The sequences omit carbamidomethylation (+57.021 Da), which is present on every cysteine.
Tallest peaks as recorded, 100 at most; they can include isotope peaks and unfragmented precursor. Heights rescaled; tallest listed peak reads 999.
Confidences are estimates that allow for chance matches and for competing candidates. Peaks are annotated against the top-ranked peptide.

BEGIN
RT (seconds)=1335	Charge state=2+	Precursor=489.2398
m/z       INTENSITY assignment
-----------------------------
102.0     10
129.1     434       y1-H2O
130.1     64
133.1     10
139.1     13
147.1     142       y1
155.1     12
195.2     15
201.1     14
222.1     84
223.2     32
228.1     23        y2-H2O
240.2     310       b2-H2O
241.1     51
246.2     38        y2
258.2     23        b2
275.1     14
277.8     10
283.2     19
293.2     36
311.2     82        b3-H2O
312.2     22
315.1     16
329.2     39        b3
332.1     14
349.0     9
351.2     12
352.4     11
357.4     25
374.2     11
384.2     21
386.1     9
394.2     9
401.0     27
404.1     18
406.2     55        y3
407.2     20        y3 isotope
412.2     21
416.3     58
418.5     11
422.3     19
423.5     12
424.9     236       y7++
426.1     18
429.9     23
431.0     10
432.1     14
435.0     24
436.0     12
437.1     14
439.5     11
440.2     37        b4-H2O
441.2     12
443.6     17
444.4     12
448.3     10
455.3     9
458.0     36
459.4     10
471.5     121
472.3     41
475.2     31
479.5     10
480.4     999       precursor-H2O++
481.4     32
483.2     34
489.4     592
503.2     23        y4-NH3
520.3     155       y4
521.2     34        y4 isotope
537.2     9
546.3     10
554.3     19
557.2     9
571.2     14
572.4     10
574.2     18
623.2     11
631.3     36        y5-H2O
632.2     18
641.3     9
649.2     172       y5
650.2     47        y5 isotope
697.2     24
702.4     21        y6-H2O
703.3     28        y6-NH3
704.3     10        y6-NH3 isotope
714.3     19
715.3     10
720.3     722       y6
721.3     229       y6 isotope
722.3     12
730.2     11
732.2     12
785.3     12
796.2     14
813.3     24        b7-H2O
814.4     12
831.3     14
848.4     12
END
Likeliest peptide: EKAENCVK 99%
Modified residues: only the fixed ones
Formula: C39H68N12O15S
Error: +0.3 ppm
Intensity explained: 66%
Bonds covered: 7 of 7
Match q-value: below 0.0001
Neutral mass: 976.465 Da
Order not shown by the fragments: none

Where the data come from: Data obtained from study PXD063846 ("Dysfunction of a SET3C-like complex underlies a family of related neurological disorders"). Sample from Mus musculus. Digestion enzyme: trypsin. Ions fragmented via HCD. Fragment masses are of low resolution, good to about 0.5 m/z.